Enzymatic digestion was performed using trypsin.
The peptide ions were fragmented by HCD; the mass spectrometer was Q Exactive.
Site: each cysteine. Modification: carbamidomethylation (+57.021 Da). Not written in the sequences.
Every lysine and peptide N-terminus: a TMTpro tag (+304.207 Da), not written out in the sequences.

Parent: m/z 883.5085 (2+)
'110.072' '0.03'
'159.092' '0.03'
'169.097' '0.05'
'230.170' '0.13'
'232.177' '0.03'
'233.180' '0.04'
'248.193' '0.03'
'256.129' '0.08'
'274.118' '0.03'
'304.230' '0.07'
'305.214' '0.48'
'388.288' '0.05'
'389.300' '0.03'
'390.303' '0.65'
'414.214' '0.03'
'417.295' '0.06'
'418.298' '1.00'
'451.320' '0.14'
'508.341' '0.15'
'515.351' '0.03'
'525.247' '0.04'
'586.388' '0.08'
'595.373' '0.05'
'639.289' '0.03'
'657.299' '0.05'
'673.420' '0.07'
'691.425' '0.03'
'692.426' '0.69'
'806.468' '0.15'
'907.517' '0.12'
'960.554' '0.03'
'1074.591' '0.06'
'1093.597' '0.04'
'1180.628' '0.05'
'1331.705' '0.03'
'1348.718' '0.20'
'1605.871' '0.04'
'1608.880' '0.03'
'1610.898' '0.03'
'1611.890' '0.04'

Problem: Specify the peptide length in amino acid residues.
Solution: 11 amino acid residues.

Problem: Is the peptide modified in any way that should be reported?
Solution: No, nothing to report.

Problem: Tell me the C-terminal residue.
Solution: K, lysine.

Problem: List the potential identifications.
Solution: IPASWTNPSGK
Certainty: 99%
Next best: none found

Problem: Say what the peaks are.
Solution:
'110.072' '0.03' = ?
'159.092' '0.03' = imm W
'169.097' '0.05' = int PA
'230.170' '0.13' = ?
'232.177' '0.03' = ?
'233.180' '0.04' = ?
'248.193' '0.03' = ?
'256.129' '0.08' = int PAS
'274.118' '0.03' = int SW
'304.230' '0.07' = ?
'305.214' '0.48' = whole tag
'388.288' '0.05' = ?
'389.300' '0.03' = ?
'390.303' '0.65' = a1
'414.214' '0.03' = ?
'417.295' '0.06' = ?
'418.298' '1.00' = b1
'451.320' '0.14' = y1
'508.341' '0.15' = y2
'515.351' '0.03' = b2
'525.247' '0.04' = ?
'586.388' '0.08' = b3
'595.373' '0.05' = y3
'639.289' '0.03' = ?
'657.299' '0.05' = int PASWTN
'673.420' '0.07' = b4
'691.425' '0.03' = ?
'692.426' '0.69' = y4
'806.468' '0.15' = y5
'907.517' '0.12' = y6
'960.554' '0.03' = b6
'1074.591' '0.06' = b7
'1093.597' '0.04' = y7
'1180.628' '0.05' = y8
'1331.705' '0.03' = ?
'1348.718' '0.20' = y10
'1605.871' '0.04' = ?
'1608.880' '0.03' = ?
'1610.898' '0.03' = ?
'1611.890' '0.04' = ?

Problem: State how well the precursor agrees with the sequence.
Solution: Theoretical m/z = 883.5083, thus error = +0.3 ppm.

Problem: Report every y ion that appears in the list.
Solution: y1, y2, y3, y4, y5, y6, y7, y8 and y10.

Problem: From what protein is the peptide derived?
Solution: Tripeptidyl-peptidase 2 (TPP2, P29144), residues 99 to 109.

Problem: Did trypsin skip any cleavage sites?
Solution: Missed sites: 0.